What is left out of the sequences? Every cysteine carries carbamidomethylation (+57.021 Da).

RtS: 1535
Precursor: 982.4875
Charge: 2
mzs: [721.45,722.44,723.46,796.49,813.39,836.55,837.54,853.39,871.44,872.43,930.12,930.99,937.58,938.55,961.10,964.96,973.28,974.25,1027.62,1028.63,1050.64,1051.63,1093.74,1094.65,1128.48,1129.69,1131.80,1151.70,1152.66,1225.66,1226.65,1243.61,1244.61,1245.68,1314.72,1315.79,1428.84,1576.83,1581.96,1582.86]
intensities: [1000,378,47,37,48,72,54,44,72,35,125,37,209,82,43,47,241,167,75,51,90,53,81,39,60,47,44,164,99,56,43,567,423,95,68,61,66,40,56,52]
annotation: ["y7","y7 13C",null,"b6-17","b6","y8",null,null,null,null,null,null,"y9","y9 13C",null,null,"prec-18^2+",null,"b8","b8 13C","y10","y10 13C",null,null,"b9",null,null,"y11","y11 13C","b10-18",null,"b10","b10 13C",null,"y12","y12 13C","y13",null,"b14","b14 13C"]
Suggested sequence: MKEFNYTITDPAGIHAR
Estimated probability: 99%
Other contenders: -
Theoretical neutral mass: 1962.9622 Da
Precursor error: -0.9 ppm
Matched intensity: 79%
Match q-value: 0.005

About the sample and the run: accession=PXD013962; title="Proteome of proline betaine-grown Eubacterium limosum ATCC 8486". Organism of origin: Eubacterium limosum. Experimental condition: strain: ATCC 8486; material: cells; medium: defined medium with 50 mM proline betaine; treatment: growth substrate proline betaine. Proteins were subjected to digestion with trypsin. Mass spectrometer: Orbitrap Fusion. Fragment masses are of low resolution, good to about 0.5 m/z.